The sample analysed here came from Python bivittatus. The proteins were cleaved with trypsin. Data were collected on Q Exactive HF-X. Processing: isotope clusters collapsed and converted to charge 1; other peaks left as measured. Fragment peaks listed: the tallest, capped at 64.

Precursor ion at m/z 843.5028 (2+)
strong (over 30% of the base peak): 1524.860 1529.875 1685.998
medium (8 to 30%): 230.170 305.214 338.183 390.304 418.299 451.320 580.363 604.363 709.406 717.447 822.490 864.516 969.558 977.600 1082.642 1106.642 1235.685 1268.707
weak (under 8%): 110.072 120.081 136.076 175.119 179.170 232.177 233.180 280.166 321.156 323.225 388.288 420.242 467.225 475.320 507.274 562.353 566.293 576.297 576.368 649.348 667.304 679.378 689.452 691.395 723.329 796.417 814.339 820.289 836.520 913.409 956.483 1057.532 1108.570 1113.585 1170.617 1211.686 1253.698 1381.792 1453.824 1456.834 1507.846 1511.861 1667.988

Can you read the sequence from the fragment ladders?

For precursor m/z 843.5028 and charge 2+: neutral mass 1684.991 Da.

Stepping through the y ions from the C-terminus, beginning from water plus a proton (19.018):
y1 451.320: +432.302 = K(+304.21)
y2 580.363: +129.043 = E
y3 709.406: +129.043 = E
y4 822.490: +113.084 = L/I
y5 969.558: +147.068 = F
y6 1082.642: +113.084 = L/I
y7 1211.686: +129.044 = E
y8 1268.707: +57.021 = G
Mass difference, last y ion to MH+: 417.29 = L/I with the terminal +304.21

From a start of one proton (1.007), the b ions read from the N-terminal end:
b1 418.299: +417.292 = L/I with the terminal +304.21
b2 475.320: +57.021 = G
b3 604.363: +129.043 = E
b4 717.447: +113.084 = L/I
b5 864.516: +147.069 = F
b6 977.600: +113.084 = L/I
b7 1106.642: +129.042 = E
b8 1235.685: +129.043 = E
Going from the last b ion to the whole peptide (MH+ minus water): 432.30 = K(+304.21)

It matches (tmtpro)-LGELFLEEK(tmtpro), which is 1684.990 Da by calculation. Note that the steps do not separate L from I.

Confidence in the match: 99%
Matched peaks:
ion	m/z
imm F	120.081
whole tag	305.214
a1	390.304
b1	418.299
y1	451.320
b2	475.320
y2-H2O	562.353
a3	576.368
y2	580.363
b3	604.363
a4	689.452
y3-H2O	691.395
y3	709.406
b4	717.447
y4	822.490
a5	836.520
b5	864.516
y5	969.558
b6	977.600
y6	1082.642
b7	1106.642
y7	1211.686
b8	1235.685
y8	1268.707
prec	1685.998